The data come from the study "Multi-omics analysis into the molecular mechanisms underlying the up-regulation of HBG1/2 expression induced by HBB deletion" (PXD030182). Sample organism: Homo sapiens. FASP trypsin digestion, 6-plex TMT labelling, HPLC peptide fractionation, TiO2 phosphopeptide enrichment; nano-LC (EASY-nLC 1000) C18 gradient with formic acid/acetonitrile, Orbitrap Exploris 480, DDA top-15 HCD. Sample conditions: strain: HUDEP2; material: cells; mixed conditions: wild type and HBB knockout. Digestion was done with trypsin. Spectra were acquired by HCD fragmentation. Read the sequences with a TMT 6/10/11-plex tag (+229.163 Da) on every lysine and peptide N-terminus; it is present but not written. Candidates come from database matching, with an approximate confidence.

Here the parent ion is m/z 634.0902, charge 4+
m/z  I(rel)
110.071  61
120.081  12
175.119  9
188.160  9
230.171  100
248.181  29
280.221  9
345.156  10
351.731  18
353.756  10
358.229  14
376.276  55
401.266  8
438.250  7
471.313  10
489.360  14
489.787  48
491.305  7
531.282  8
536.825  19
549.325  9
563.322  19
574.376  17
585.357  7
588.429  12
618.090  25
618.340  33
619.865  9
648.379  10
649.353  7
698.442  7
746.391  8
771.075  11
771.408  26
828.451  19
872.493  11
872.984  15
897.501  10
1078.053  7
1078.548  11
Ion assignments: 120.081 F immonium | 230.171 whole tag | 376.276 y1 | 438.250 y5++ | 489.787 b4++ | 491.305 y2 | 563.322 b5++ | 618.090 parent-CH4SO++++ | 618.340 parent-CH4SO++++ 13C | 619.865 b6++ | 648.379 b7++
Best hit: KFEDFLGSM(+15.99)ENNRDK
Assignment confidence: 99%
Alternative assignments: none
Modified residues: oxidation on M9
Formula: C102[13C]12H180N25[15N]3O34S
Calculated monoisotopic mass: 2532.3251 Da
Intensity explained: 45%
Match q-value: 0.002
Order not shown by the fragments: K1-D4, S8-E10, N11-R13